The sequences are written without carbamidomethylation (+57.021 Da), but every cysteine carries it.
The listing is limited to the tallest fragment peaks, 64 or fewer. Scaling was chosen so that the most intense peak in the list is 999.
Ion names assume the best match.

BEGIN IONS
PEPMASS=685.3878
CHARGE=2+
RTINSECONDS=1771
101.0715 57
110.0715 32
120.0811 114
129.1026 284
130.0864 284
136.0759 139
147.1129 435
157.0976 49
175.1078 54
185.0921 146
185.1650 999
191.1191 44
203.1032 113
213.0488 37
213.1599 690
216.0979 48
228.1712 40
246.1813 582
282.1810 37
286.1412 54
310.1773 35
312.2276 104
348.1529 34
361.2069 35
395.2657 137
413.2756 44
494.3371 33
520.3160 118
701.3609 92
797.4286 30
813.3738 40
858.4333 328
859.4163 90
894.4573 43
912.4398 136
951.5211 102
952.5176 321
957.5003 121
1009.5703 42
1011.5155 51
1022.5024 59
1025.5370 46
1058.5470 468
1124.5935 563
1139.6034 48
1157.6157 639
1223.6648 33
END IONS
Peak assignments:
ion	m/z
y1 +K	147.1129
y2 +V	246.1813
y3 +D	361.2069
y7	858.4333
y8 +V	957.5003
y9 +T	1058.5470
y10 +V	1157.6157
b2 +VI	213.1599
b3 +V	312.2276
b4 +T	413.2756
b9	1009.5703
b10 +D	1124.5935
b11 +V	1223.6648
y1-H2O	129.1026
y1-NH3	130.0864
y2-H2O	228.1712
y10-H2O	1139.6034
b4-H2O	395.2657
b5-H2O	494.3371
a2	185.1650
Putative peptide: VIVTVPREDDVK
Probability correct: 50%
Lower-ranked matches: VLVTVPREDDVK - 50%
Mass alone cannot separate the I and L versions.
Measured neutral mass: 1368.761 Da

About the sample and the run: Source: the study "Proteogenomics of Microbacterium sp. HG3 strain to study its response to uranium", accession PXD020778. Sample species: Microbacterium sp. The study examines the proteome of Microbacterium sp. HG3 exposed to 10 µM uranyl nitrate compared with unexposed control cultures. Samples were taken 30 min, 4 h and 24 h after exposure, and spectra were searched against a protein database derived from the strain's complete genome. Conditions of this sample: strain: HG3. Digestion enzyme: trypsin. The mass spectrometer was Q Exactive HF.